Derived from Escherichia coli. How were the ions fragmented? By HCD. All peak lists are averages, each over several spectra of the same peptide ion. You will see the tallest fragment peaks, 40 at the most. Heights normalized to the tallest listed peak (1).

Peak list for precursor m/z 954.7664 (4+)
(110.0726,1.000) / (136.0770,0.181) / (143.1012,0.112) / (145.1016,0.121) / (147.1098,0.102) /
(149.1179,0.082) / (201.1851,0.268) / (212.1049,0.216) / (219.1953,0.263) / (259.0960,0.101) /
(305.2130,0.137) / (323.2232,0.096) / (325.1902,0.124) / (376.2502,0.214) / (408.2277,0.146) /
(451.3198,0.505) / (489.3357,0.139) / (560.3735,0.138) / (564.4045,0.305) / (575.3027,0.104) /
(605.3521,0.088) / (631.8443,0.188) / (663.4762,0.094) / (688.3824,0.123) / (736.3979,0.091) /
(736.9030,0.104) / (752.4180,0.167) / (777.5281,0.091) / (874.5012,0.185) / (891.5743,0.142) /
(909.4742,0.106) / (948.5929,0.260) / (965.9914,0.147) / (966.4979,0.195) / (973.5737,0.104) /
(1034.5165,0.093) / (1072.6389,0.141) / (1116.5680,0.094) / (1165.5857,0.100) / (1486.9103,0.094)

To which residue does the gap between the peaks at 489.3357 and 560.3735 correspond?
Measured gap 71.0378 versus residue mass 71.0371: a match to alanine (A).

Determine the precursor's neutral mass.
Take the m/z, subtract 1.00728, multiply what remains by 4, and you get 3815.036 Da.

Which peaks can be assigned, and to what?
y1 at 451.3198, y2 at 564.4045, y3 at 663.4762, y5 at 891.5743, y6 at 948.5929, y11 at 1486.9103, b1 at 376.2502, b2 at 489.3357, b3 at 560.3735, b7 at 874.5012, b8 at 973.5737, b9 at 1072.6389, b10(2+) at 605.3521, b12(2+) at 736.3979, b16(2+) at 965.9914, b17(2+) at 1034.5165, b19(2+) at 1165.5857, int. PN at 212.1049, int. PNL at 325.1902, imm. H at 110.0726, imm. Y at 136.0770, whole tag at 305.2130, b12(2+) isotope at 736.9030, b16(2+) isotope at 966.4979

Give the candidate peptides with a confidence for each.
[iTRAQ8plex]-ALAAGADVVHFDVMDNHYVPNLTIGPMVLK[iTRAQ8plex], 99%

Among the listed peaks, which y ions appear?
y1, y2, y3, y5, y6 and y11.

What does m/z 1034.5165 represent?
At m/z 1034.5165: b17(2+), corresponding to the first 17 residues (ALAAGADVVHFDVMDNH), charge 2+.

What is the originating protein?
Ribulose-phosphate 3-epimerase (rpe, P0AG07), residues 25 to 54.

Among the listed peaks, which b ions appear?
b1, b2, b3, b7, b8, b9, b10, b12, b16, b17 and b19.